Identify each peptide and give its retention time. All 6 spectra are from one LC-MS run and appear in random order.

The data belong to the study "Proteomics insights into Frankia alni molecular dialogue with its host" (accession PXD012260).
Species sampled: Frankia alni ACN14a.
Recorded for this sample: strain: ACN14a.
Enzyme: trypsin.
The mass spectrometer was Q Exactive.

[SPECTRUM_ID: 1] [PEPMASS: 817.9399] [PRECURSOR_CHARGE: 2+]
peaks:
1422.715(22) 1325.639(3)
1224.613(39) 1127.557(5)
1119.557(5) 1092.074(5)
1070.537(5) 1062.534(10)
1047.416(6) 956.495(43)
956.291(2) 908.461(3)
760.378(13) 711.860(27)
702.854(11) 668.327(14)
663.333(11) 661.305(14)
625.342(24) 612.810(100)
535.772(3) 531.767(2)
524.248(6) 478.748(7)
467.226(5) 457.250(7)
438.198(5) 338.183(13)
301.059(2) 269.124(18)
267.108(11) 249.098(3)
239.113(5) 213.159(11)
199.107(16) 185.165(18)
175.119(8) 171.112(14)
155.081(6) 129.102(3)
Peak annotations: [(175.119, "y1"), (338.183, "y2"), (467.226, "y3"), (524.248, "y4"), (661.305, "y5"), (760.378, "y6"), (956.495, "y8"), (478.748, "y8²⁺"), (1070.537, "y9"), (535.772, "y9²⁺"), (1127.557, "y10"), (1224.613, "y11"), (612.810, "y11²⁺"), (663.333, "y12²⁺"), (1422.715, "y13"), (711.860, "y13²⁺"), (213.159, "b2"), (702.854, "y13-H2O²⁺"), (185.165, "a2"), (155.081, "int. PG"), (171.112, "int. PT-CO"), (199.107, "int. PT"), (269.124, "int. PGN")]
Proposed sequence: IVPTPGNPVVHGEYR (99%)
tR = 30.3 min

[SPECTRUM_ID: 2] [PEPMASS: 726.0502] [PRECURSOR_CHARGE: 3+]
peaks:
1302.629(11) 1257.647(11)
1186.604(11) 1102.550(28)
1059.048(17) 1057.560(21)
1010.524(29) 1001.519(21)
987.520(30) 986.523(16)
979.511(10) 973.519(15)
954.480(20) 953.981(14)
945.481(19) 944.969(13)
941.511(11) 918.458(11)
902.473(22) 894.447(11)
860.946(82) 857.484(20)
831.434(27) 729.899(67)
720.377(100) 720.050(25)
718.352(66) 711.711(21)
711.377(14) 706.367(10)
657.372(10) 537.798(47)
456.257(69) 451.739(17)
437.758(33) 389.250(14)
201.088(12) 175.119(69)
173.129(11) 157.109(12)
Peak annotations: [(175.119, "y1"), (389.250, "y3"), (437.758, "y7²⁺"), (537.798, "y9²⁺"), (729.899, "y13²⁺"), (860.946, "y15²⁺"), (918.458, "y16²⁺"), (953.981, "y17²⁺"), (1010.524, "y18²⁺"), (456.257, "b4"), (718.352, "b6"), (831.434, "b7"), (902.473, "b8"), (451.739, "b8²⁺"), (1102.550, "b10"), (1302.629, "b12"), (894.447, "b16²⁺"), (944.969, "b17²⁺"), (1001.519, "b18²⁺"), (157.109, "y1-H2O"), (657.372, "y5-NH3"), (857.484, "y7-NH3"), (986.523, "y8-NH3"), (1057.560, "y9-NH3"), (1186.604, "y10-NH3"), (1257.647, "y11-NH3"), (720.050, "precursor-H2O³⁺"), (720.377, "precursor-NH3³⁺"), (201.088, "int. AE"), (954.480, "y17²⁺ 13C")]
Proposed sequence: RLADFDLAAEAESLRETIR (99%)
tR = 54.0 min

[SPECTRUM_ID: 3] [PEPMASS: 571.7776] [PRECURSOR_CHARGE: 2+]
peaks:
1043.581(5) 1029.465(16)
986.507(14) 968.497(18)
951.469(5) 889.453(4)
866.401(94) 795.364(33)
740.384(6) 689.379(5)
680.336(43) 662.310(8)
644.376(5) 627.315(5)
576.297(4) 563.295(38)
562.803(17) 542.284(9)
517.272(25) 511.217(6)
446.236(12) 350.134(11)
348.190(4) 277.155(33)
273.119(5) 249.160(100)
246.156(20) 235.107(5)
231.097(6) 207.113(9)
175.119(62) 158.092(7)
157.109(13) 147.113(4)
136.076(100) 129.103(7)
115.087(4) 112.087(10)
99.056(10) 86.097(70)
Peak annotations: [(175.119, "y1"), (246.156, "y2"), (446.236, "y4"), (517.272, "y5"), (680.336, "y6"), (795.364, "y7"), (866.401, "y8"), (1029.465, "y9"), (277.155, "b2"), (348.190, "b3"), (157.109, "y1-H2O"), (158.092, "y1-NH3"), (249.160, "a2"), (207.113, "int. YA-CO"), (235.107, "int. YA"), (350.134, "int. YAD"), (86.097, "imm L/I"), (112.087, "imm R-NH3"), (136.076, "imm Y")]
Proposed sequence: LYADYAAEAR (99%)
tR = 30.3 min

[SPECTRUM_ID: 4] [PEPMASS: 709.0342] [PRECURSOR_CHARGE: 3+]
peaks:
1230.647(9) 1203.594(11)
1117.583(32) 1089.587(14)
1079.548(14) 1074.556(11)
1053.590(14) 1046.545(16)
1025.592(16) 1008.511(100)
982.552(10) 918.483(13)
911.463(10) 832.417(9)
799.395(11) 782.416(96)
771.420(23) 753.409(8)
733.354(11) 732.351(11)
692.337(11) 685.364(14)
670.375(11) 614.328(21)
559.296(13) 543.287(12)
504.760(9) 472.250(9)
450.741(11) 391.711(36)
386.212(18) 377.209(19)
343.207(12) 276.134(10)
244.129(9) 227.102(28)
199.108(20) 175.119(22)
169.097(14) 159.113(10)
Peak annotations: [(175.119, "y1"), (343.207, "y3"), (472.250, "y4"), (543.287, "y5"), (614.328, "y6"), (685.364, "y7"), (782.416, "y8"), (391.711, "y8²⁺"), (911.463, "y9"), (1008.511, "y10"), (504.760, "y10²⁺"), (1079.548, "y11"), (670.375, "b6"), (771.420, "b7"), (386.212, "b7²⁺"), (918.483, "b8"), (1046.545, "b9"), (1117.583, "b10"), (559.296, "b10²⁺"), (753.409, "b7-H2O"), (377.209, "b7-H2O²⁺"), (450.741, "b8-H2O²⁺"), (982.552, "b9-CH4SO"), (1053.590, "b10-CH4SO"), (1089.587, "a10"), (169.097, "int. AP"), (199.108, "int. PE-CO"), (227.102, "int. PE"), (276.134, "int. FQ")]
Proposed sequence: RPVAM[+15.9949]VTFQAPEPAAAEAPR (99%)
tR = 37.2 min

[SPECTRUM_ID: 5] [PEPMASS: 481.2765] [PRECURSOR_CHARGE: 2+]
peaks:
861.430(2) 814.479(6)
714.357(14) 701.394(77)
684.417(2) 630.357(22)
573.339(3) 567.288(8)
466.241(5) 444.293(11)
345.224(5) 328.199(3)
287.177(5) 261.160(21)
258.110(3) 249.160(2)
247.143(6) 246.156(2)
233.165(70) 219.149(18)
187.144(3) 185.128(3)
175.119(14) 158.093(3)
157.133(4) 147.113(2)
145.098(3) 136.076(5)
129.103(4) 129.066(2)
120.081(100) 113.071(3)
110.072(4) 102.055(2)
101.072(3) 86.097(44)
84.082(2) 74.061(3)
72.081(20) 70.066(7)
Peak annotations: [(175.119, "y1"), (345.224, "y3"), (444.293, "y4"), (573.339, "y5"), (630.357, "y6"), (701.394, "y7"), (814.479, "y8"), (261.160, "b2"), (158.093, "y1-NH3"), (328.199, "y3-NH3"), (233.165, "a2"), (101.072, "int. AG-CO"), (129.066, "int. AG"), (157.133, "int. LA-CO"), (185.128, "int. LA"), (258.110, "int. AGE"), (72.081, "imm V"), (86.097, "imm L/I"), (102.055, "imm E"), (120.081, "imm F")]
Proposed sequence: FLAGEVGIR (99%)
Probable second peptide in the scan: VFFTGAYR [z=2] - b2 247.143, y4 466.241, y5 567.288, y6 714.357, y7 861.430
tR = 40.0 min

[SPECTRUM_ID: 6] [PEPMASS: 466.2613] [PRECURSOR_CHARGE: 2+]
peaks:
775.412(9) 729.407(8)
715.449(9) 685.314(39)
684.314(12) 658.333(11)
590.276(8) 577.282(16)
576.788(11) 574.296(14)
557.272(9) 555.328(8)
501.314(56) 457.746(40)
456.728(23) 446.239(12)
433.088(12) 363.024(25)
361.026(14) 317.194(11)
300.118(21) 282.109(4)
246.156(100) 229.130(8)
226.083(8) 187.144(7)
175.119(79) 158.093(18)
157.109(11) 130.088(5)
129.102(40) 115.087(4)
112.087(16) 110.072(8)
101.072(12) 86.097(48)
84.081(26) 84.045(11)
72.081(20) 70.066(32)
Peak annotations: [(175.119, "y1"), (555.328, "y5"), (775.412, "y7"), (658.333, "b6"), (157.109, "y1-H2O"), (158.093, "y1-NH3"), (457.746, "precursor-NH3²⁺"), (70.066, "imm P"), (72.081, "imm V"), (112.087, "imm R-NH3")]
Proposed sequence: RGYPPSVR (95%)
Probable second peptide in the scan: QDIQEAAR [z=2] - y2 246.156, y3 317.194, y4 446.239, y5 574.296, b6 685.314
tR = 13.3 min